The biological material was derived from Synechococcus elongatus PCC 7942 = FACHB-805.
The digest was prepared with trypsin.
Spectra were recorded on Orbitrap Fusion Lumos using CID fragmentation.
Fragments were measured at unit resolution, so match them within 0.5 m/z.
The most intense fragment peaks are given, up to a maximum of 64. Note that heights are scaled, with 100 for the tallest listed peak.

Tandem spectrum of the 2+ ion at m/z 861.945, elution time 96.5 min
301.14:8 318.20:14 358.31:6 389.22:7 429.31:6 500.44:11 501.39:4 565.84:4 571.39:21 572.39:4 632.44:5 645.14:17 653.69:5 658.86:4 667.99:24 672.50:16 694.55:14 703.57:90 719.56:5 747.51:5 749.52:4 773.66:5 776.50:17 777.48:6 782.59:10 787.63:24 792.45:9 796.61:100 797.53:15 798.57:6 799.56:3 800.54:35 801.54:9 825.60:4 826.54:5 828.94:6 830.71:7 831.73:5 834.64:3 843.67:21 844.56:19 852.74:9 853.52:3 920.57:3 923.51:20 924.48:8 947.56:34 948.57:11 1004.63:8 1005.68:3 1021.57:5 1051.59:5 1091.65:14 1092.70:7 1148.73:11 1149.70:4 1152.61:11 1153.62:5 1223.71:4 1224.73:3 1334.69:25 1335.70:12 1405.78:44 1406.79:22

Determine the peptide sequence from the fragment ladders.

For precursor m/z 861.945 and charge 2+: neutral mass 1721.875 Da.

We read the y series from the C-terminus, starting from water plus a proton (19.018):
y2 318.20: +299.18 = a gap consistent with L/I + W
y3 389.22: +71.02 = A
y5 632.44: +243.22 = a gap consistent with D + Q, or E + N, or G + W, or R + S
y6 719.56: +87.12 = S
y7 776.50: +56.94 = G
y8 923.51: +147.01 = F
y9 1051.59: +128.08 = Q
y10 1152.61: +101.02 = T
y11 1223.71: +71.10 = A
Mass difference, last y ion to MH+: 499.17 = a gap consistent with N + R, after taking off the terminal +229.16

b ladder from the N-terminus, baseline proton = 1.007:
b1 358.31: +357.30 = Q with the terminal +229.16
b2 429.31: +71.00 = A
b3 500.44: +71.13 = A
b4 571.39: +70.95 = A
b5 672.50: +101.11 = T
b6 800.54: +128.04 = Q
b7 947.56: +147.02 = F
b8 1004.63: +57.07 = G
b9 1091.65: +87.02 = S
b10 1148.73: +57.08 = G
b11 1334.69: +185.96 = W
b12 1405.78: +71.09 = A
Subtract the last b ion from the whole peptide (MH+, less water): 299.09 = a gap consistent with L/I + W

The steps fix (+229.16)-QAAATQFGSGWA<299.18>, where a mass stands for residues that they leave open.

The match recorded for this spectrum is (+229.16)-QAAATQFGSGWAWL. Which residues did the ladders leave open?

Gap 299.18 -> WL (299.163)
Its calculated mass is 1721.873 Da, and the precursor gives 1721.875.

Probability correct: 99%
Fragment matches: 318.20 y2 | 389.22 y3 | 632.44 y5 | 719.56 y6 | 776.50 y7 | 923.51 y8 | 1051.59 y9 | 1152.61 y10 | 1223.71 y11 | 358.31 b1 | 429.31 b2 | 500.44 b3 | 571.39 b4 | 672.50 b5 | 800.54 b6 | 947.56 b7 | 1004.63 b8 | 1091.65 b9 | 1148.73 b10 | 1334.69 b11 | 1405.78 b12 | 782.59 b6-H2O | 501.39 b3 isotope | 572.39 b4 isotope | 777.48 y7 isotope | 801.54 b6 isotope | 924.48 y8 isotope | 948.57 b7 isotope | 1005.68 b8 isotope | 1092.70 b9 isotope | 1149.70 b10 isotope | 1153.62 y10 isotope | 1224.73 y11 isotope | 1335.70 b11 isotope | 1406.79 b12 isotope